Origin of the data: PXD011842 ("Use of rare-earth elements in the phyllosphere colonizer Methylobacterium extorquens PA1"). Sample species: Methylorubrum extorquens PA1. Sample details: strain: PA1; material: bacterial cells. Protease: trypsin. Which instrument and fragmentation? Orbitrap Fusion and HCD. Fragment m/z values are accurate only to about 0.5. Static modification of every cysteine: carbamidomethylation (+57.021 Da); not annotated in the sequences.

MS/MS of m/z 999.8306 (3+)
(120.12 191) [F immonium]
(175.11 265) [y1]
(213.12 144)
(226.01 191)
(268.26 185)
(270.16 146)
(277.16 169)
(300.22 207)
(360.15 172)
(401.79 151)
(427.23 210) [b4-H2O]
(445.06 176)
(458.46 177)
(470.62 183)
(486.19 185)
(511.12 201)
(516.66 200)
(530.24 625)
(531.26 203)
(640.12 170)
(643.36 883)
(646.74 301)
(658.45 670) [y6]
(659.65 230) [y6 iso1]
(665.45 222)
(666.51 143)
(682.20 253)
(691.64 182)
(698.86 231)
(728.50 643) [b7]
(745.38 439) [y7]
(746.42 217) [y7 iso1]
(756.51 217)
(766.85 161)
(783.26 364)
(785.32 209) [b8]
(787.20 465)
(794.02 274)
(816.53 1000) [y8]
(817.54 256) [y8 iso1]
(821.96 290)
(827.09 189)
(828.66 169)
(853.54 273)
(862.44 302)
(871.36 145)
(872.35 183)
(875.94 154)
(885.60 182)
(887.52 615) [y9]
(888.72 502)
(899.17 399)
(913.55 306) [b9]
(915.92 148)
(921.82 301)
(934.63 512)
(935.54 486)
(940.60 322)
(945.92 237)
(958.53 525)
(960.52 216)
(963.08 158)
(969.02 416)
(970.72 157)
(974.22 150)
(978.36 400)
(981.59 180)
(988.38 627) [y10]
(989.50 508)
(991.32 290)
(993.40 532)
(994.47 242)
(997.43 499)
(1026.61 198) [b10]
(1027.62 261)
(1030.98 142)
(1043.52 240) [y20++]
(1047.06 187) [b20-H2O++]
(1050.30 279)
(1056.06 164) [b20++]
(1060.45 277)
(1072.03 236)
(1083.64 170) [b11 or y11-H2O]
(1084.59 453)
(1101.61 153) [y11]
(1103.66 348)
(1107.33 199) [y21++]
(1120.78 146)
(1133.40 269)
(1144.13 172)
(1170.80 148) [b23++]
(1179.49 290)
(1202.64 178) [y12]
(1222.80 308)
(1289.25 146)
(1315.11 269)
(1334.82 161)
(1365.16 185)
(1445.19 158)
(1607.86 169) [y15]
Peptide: GACRAPDGQIGPPLFEETITAASPSEAVR
Probability: 99%
Monoisotopic mass: 2996.4662 Da | Error: +1.3 ppm | Share of listed intensity explained: 27% | Protein: Uncharacterized protein (KEC54_20470, A0AAX3WEA9) | Protein positions: 8-36 | Protein's organism: Methylorubrum extorquens